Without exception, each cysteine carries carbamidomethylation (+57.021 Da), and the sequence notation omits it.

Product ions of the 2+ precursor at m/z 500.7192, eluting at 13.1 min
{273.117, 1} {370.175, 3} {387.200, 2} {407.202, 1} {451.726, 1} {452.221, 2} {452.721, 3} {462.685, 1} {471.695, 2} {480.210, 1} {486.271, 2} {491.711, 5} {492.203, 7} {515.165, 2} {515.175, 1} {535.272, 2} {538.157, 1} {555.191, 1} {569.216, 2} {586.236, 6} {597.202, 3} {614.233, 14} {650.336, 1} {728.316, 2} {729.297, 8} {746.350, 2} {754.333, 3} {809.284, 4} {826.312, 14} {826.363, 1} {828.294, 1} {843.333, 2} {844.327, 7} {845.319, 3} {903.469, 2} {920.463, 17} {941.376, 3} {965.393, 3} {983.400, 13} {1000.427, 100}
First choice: RDY(+79.97)VPDR
Match probability: 99%
Theoretical neutral mass: 999.4175 Da | Precursor error: +6.3 ppm | Matched intensity: 72% | Cleavages seen: 5 of 6 | Protein: YLP motif-containing protein 1 (YLPM1, P49750) | Taxon: Homo sapiens
Fragment matches:
387.200,y(3)
486.271,y(4)
729.297,y(5)
844.327,y(6)
515.165,b(3)
614.233,b(4)
826.312,b(6)
273.117,y(2)-17
370.175,y(3)-17
597.202,b(4)-17
809.284,b(6)-17
586.236,a(4)
451.726,precursor-98^2
491.711,precursor-18^2
492.203,precursor-17^2
1000.427,precursor

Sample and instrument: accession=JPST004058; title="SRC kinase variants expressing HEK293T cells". The sample was obtained from Homo sapiens. Experimental condition: strain: HEK293T; material: cell lysate; extract: TiO2 phosphopeptide enrichment. Enzymatic digestion was performed using trypsin.